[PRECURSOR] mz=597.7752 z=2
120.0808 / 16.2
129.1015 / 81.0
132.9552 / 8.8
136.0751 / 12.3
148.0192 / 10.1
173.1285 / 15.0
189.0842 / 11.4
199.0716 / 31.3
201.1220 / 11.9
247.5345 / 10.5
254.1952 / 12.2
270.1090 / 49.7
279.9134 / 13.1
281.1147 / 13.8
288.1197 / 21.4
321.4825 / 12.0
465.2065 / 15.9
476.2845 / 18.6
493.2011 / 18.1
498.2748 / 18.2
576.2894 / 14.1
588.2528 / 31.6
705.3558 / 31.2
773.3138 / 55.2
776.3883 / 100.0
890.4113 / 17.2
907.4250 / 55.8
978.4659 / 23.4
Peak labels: 776.3883 y(7), 907.4250 y(8), 270.1090 b(3)-H2O, 199.0716 b(2)-H2O, 705.3558 y(6), 978.4659 y(9), 288.1197 b(3), 476.2845 y(4), 890.4113 y(8)-NH3, 173.1285 internal LS-CO, 201.1220 internal LS, 189.0842 a(2)
Leading candidate: DTAMANDTLSR (99%)
Modifications: none
Chemical formula: C46H79N15O20S
Theoretical neutral mass: 1193.5347 Da
Mass error: +1.0 ppm
Explained intensity: 53%
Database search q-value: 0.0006
Observed mass: 1193.536 Da
Residues the ladder does not order: D1-T2, N6-D7, T8-R11

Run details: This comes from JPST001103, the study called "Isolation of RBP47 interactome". Organism: Arabidopsis thaliana. Sample conditions: material: leaf; extract: anti-GFP immunoprecipitate, on-bead tryptic digest. The proteins had been digested by trypsin. The instrument used was LTQ Orbitrap.